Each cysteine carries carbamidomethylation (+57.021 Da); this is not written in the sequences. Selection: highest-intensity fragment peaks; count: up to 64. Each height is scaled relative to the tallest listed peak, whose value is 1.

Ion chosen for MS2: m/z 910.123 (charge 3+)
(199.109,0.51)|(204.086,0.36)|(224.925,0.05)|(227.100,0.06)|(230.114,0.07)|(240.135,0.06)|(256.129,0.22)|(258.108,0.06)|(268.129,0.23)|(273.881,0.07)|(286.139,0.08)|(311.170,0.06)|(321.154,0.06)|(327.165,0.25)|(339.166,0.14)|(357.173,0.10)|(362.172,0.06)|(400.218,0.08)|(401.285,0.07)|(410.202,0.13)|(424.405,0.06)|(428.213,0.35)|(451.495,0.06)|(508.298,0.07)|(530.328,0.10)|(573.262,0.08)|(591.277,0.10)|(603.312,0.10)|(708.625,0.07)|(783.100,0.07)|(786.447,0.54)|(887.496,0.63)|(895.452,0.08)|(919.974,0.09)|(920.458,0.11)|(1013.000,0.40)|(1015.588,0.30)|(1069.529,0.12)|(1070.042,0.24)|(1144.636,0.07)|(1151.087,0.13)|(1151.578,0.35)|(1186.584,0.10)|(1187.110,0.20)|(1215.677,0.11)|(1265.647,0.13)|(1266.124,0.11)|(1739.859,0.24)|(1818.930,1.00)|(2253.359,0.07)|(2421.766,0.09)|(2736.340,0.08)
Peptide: TPSAAYLWVGTGASEAEKTGAQELLR + a sodium ion in place of a proton (+21.982 Da) (site open)
Est. probability: 90%
Protein: Gelsolin (GSN, P06396)
Protein positions: 598-623
Fragment assignments: {"199.11": "b2+", "230.11": "SAA internal", "256.13": "PSA internal", "258.11": "QE internal", "268.13": "b3-H2O+", "286.14": "b3+", "327.17": "PSAA internal", "339.17": "b4-H2O+", "357.17": "b4+", "400.22": "a5+", "401.29": "y3+", "410.20": "b5-H2O+", "428.21": "b5+", "508.30": "y9++", "530.33": "y4+", "573.26": "b6-H2O+", "591.28": "b6+", "603.31": "PSAAYL internal", "786.45": "y7+", "887.50": "y8+", "919.97": "y18++", "1013.00": "y19++", "1015.59": "y9+", "1069.53": "y20++", "1144.64": "y10+", "1151.09": "y21++", "1186.58": "y22++", "1215.68": "y11+", "1265.65": "y24++", "1739.86": "y17+"}

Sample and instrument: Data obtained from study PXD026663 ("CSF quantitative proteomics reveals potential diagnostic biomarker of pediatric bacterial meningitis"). Biological source: Homo sapiens. Experimental condition: material: cerebrospinal fluid. Proteins were subjected to digestion with trypsin. Which instrument? Q Exactive. Where isotope peaks gave a fragment's charge, it was converted to its singly charged m/z.